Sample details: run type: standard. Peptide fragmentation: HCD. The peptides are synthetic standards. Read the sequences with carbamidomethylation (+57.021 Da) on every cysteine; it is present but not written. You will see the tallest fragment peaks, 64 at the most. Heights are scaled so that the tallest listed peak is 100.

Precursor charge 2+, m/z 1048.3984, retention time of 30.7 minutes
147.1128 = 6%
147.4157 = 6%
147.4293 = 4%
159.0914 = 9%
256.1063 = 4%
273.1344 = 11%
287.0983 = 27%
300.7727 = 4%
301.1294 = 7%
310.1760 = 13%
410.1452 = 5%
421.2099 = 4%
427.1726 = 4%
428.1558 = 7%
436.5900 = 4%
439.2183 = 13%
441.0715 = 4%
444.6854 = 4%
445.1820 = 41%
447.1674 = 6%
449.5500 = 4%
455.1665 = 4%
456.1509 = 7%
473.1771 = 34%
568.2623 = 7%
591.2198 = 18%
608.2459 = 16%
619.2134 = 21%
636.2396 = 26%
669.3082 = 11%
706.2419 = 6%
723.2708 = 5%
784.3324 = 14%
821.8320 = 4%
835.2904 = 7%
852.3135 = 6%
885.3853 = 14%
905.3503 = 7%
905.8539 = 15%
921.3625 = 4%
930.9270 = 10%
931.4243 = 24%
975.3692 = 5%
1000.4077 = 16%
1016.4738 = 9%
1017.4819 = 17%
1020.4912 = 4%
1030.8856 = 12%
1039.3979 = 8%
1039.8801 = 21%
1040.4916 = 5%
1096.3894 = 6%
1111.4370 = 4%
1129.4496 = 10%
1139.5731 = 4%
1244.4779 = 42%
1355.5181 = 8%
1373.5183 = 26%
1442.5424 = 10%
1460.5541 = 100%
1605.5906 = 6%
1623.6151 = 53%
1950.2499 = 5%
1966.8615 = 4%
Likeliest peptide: GDNWYSEDEDTDTEEYK (0.99)
PTMs: none | Formula: C88H118N20O40 | Intensity explained: 78% | Measured neutral mass: 2094.782 Da | Order not shown by the fragments: G1-N3
Marked peaks: y1 147.1128; y2 310.1760; y3 439.2183; y4 568.2623; y5 669.3082; y6 784.3324; y7 885.3853; y8 1000.4077; y9 1129.4496; y10 1244.4779; y11 1373.5183; y12 1460.5541; y13 1623.6151; y14^2 905.3503; b3 287.0983; b4 473.1771; b5 636.2396; b6 723.2708; b7 852.3135; b9 1096.3894; y3-H2O 421.2099; y9-H2O 1111.4370; y11-H2O 1355.5181; y12-H2O 1442.5424; y13-H2O 1605.5906; b4-H2O 455.1665; b4-NH3 456.1509; b5-NH3 619.2134; b6-NH3 706.2419; b7-NH3 835.2904; a4 445.1820; a5 608.2459; precursor-H2O^2 1039.3979; precursor-NH3^2 1039.8801; internal NW-CO 273.1344; internal NW 301.1294; Imm-W 159.0914; y14^2+i 905.8539